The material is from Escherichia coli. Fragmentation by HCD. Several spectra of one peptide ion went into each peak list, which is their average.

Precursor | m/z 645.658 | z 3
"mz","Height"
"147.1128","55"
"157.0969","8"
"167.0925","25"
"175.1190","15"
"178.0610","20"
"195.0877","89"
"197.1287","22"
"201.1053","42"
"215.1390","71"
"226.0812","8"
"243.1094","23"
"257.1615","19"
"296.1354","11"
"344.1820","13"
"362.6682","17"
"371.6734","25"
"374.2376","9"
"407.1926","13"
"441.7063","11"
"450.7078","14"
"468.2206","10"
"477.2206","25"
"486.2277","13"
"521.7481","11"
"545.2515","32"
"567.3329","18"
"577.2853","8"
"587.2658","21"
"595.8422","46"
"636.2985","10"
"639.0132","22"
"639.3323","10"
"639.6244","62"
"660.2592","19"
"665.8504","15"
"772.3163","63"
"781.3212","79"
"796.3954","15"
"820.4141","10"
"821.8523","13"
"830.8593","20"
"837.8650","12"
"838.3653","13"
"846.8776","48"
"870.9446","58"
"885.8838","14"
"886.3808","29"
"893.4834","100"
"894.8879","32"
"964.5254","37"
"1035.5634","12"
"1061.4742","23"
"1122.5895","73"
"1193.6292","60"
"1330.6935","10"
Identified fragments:
  344.1820 y3 +PVE
  893.4834 y8
  964.5254 y9 +A
  1035.5634 y10 +A
  1122.5895 y11 +S
  1193.6292 y12 +A
  1330.6935 y13 +H
  665.8504 y13²⁺
  820.4141 y16²⁺ +ATH
  870.9446 y17²⁺ +T
  195.0877 b2 +GH
  296.1354 b3 +T
  468.2206 b5 +AT
  371.6734 b7²⁺ +HH
  407.1926 b8²⁺ +A
  450.7078 b9²⁺ +S
  486.2277 b10²⁺ +A
  521.7481 b11²⁺ +A
  796.3954 b16²⁺
  587.2658 b6-H2O
  362.6682 b7-H2O²⁺
  441.7063 b9-H2O²⁺
  477.2206 b10-H2O²⁺
  167.0925 a2
  197.1287 PV internal
Candidates, best first: {"GHTATHHASAAPARPQPVE": "99%"}
Explained intensity: 46%
Cleavages seen: 10 of 18
Protein: Ribonuclease E (rne, P21513)
Location: 1043-1061
Taxon: Escherichia coli
Order not fixed by the main ion series: G1-H2, A4-T5, P12-Q16, P17-E19